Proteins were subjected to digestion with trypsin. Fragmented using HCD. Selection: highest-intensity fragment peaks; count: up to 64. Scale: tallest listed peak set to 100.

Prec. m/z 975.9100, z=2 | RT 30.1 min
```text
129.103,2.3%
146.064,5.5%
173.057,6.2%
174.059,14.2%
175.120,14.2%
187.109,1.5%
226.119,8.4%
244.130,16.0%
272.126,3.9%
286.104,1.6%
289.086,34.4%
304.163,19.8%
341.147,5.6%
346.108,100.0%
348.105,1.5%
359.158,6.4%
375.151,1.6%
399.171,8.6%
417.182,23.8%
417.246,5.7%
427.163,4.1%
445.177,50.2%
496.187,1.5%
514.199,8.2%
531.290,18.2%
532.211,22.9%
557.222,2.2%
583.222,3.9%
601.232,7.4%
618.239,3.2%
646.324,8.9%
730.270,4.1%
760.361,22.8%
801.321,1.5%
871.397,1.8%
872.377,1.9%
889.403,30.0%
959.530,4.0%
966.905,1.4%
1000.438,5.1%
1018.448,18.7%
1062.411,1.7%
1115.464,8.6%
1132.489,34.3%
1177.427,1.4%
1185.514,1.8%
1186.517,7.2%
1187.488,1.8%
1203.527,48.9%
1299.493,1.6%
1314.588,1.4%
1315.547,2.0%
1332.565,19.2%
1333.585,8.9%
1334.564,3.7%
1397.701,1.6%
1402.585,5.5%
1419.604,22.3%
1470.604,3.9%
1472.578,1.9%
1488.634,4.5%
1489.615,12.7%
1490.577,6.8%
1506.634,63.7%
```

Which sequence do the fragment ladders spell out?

Precursor: m/z 975.9100; charge: 2+; neutral mass: 1949.805 Da.

Here is the y series, read from the C-terminus and starting from water plus a proton (19.018):
y1 175.120: +156.102 = R
y2 304.163: +129.043 = E
y3 417.246: +113.083 = L/I
y4 531.290: +114.044 = N
y5 646.324: +115.034 = D
y6 760.361: +114.037 = N
y7 889.403: +129.042 = E
y8 1018.448: +129.045 = E
y9 1132.489: +114.041 = N
y10 1203.527: +71.038 = A
y11 1332.565: +129.038 = E
y12 1419.604: +87.039 = S
y13 1506.634: +87.030 = S
Interval from the last y ion to the full peptide (MH+): 444.18 = a stretch that the mass alone does not identify

b fragments, read from the N-terminus, starting with one proton (1.007):
b1 174.059: +173.052 = M with the terminal +42.01
b2 289.086: +115.027 = D
b3 346.108: +57.022 = G
b4 445.177: +99.069 = V
b5 532.211: +87.034 = S
b? 1062.411: +530.200 = a stretch that the mass alone does not identify

Matched to [Acetyl]-MDGVSSEANEENDNIER, 1949.791 Da calc. These steps cannot tell L from I.

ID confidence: strong, 90%
Fragment annotation: 175.120 y1, 304.163 y2, 417.246 y3, 531.290 y4, 646.324 y5, 760.361 y6, 889.403 y7, 1018.448 y8, 1132.489 y9, 1203.527 y10, 1332.565 y11, 1419.604 y12, 1506.634 y13, 174.059 b1, 289.086 b2, 346.108 b3, 445.177 b4, 532.211 b5, 1062.411 b10, 871.397 y7-H2O, 872.377 y7-NH3, 1000.438 y8-H2O, 1115.464 y9-NH3, 1185.514 y10-H2O, 1315.547 y11-NH3, 1402.585 y12-NH3, 1488.634 y13-H2O, 1489.615 y13-NH3, 427.163 b4-H2O, 514.199 b5-H2O, 601.232 b6-H2O, 730.270 b7-H2O, 146.064 a1, 417.182 a4, 966.905 p-H2O^2+, 173.057 DG internal, 187.109 VS internal, 226.119 GVS-H2O internal, 244.130 GVS internal, 272.126 DGV internal, 359.158 DGVS internal, 375.151 SSEA internal